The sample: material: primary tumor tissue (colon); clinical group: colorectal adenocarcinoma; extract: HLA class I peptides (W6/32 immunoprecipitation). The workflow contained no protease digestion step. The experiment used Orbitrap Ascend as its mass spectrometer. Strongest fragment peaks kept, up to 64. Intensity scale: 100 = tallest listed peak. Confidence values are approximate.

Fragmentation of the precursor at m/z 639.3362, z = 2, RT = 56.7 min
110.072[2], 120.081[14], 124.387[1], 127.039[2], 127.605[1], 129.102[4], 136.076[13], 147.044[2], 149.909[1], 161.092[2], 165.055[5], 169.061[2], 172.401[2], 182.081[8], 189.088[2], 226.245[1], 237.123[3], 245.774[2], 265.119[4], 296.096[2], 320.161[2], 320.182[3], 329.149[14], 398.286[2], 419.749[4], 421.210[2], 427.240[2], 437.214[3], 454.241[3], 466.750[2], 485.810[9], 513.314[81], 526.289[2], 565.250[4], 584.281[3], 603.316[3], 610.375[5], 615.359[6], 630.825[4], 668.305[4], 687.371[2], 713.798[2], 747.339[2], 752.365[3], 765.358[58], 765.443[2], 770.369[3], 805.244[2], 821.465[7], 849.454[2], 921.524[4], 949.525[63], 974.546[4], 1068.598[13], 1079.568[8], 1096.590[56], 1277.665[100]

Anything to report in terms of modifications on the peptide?
No, there is none to report.

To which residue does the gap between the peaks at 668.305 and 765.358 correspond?
The spacing comes out at 97.053. That corresponds to proline (P), residue mass 97.053.

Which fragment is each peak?
120.081 [imm. F], 136.076 [imm. Y], 182.081 [y(1)], 329.149 [y(2)], 398.286 [b(3)], 437.214 [internal PPGGQ], 466.750 [b(9)-NH3²⁺], 513.314 [b(4)], 584.281 [internal PPGGQF], 630.825 [prec-NH3²⁺], 668.305 [y(6)], 765.358 [y(7)], 821.465 [b(8)], 921.524 [a(9)], 949.525 [b(9)], 1068.598 [a(10)], 1079.568 [b(10)-NH3], 1096.590 [b(10)], 1277.665 [prec]

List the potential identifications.
RKLDPPGGQFY (0.99)

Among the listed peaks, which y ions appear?
y1, y2, y6 and y7.

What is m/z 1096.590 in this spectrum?
Assignment for m/z 1096.590: b(10), i.e. the first 10 residues (RKLDPPGGQF), charge 1+.

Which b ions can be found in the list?
b3, b4, b8, b9 and b10.

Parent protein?
CD2 antigen cytoplasmic tail-binding protein 2 (CD2BP2, O95400), residues 320 to 330.